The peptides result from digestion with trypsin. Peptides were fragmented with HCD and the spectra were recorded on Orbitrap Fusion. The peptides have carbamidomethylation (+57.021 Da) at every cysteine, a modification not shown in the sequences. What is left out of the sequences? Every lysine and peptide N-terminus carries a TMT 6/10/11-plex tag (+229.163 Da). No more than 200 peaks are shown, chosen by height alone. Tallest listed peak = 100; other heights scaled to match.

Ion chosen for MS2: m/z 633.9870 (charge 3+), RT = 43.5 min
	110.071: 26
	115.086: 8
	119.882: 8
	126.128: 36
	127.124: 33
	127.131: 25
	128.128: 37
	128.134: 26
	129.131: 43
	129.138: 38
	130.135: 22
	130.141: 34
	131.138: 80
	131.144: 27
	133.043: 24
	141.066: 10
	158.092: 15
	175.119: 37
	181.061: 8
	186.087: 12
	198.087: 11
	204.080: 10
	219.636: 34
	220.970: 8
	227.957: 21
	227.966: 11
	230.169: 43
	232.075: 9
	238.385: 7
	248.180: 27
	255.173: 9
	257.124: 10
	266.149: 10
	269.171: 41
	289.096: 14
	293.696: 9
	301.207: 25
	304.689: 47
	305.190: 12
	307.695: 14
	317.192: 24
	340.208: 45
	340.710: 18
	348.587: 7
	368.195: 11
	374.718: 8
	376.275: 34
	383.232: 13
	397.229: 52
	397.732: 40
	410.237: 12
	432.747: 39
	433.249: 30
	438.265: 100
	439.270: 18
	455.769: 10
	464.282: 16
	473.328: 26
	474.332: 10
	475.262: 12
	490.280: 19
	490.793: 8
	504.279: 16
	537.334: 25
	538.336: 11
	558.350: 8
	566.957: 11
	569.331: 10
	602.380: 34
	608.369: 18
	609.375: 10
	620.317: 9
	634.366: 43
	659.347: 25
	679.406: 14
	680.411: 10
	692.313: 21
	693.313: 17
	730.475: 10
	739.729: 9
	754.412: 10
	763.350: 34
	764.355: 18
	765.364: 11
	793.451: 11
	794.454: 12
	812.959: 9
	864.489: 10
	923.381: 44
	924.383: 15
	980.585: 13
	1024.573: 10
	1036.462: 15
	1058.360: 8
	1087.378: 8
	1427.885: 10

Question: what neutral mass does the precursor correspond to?
1898.939 Da. Working: subtract the proton mass 1.00728 from the m/z, then multiply by 3.

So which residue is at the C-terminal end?
Arginine, i.e. R.

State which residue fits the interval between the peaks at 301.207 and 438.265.
The gap amounts to 137.058; the matching residue is histidine (H) at residue mass 137.059.

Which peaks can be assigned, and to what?
H immonium 110.071
reporter ion 126.128
reporter ion 127.124
reporter ion 127.131
reporter ion 128.128
reporter ion 128.134
reporter ion 129.131
reporter ion 129.138
reporter ion 130.135
reporter ion 130.141
reporter ion 131.138
reporter ion 131.144
C(cam) immonium 133.043
y_1-NH3 158.092
y_1 175.119
int(AN) 186.087
int(CA-CO) 204.080
b_2^2+ 219.636
tag ion 230.169
int(CA) 232.075
int(AAN) 257.124
b_3^2+ 269.171
int(CAG) 289.096
b_1 301.207
b_4^2+ 304.689
b_4^2+ isotope 305.190
b_5^2+ 340.208
b_5^2+ isotope 340.710
b_6^2+ 397.229
b_6^2+ isotope 397.732
b_7^2+ 432.747
b_7^2+ isotope 433.249
b_2 438.265
b_2 isotope 439.270
y_5 475.262
b_3 537.334
b_3 isotope 538.336
b_4 608.369
b_4 isotope 609.375
b_5 679.406
b_5 isotope 680.411
y_7 692.313
y_7 isotope 693.313
y_8 763.350
y_8 isotope 764.355
y_8 2nd isotope 765.364
b_6 793.451
b_7 864.489
y_9 923.381
y_9 isotope 924.383
y_10 1036.462

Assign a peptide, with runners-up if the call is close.
AHVAANALCAGCGAATR
Probability: 99%
Alternatives: none close